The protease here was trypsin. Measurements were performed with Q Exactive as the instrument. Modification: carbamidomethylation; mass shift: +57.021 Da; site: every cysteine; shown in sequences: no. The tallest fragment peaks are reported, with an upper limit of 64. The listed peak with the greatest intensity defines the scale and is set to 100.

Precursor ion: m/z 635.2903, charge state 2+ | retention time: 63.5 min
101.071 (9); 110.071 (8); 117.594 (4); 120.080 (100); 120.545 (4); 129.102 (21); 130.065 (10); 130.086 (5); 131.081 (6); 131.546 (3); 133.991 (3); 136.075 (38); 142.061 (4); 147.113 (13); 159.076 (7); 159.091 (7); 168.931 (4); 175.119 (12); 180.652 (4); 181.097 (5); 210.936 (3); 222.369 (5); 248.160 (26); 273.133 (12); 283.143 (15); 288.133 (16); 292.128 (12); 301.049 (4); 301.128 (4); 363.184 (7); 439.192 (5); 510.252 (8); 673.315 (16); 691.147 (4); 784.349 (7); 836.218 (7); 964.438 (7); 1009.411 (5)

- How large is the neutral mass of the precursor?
  In daltons, 1268.566, from (m/z − 1.00728) × 2.

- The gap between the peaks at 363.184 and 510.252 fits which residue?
  The difference is 147.068, which corresponds to phenylalanine (F), residue mass 147.068.

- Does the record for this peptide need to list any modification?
  No, there is none to report.

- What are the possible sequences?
  GTFYQYFDTK
Assignment confidence: almost certain, 99%

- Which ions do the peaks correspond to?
    147.113 y1+
  248.160 y2+
  363.184 y3+
  510.252 y4+
  673.315 y5+
  964.438 y7+
  159.076 b2+
  129.102 y1-H2O+
  130.086 y1-NH3+
  784.349 y6-NH3+
  288.133 b3-H2O+
  131.081 a2+
  292.128 internal YQ
  101.071 imm. Q
  120.080 imm. F
  136.075 imm. Y

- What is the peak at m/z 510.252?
  The peak at m/z 510.252 is the ion y4+, which here means the last 4 residues (FDTK), charge 1+.

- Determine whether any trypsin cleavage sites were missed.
  Count: 0.

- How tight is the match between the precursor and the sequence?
  m/z calculated: 635.2930. Resulting error: -4.2 ppm.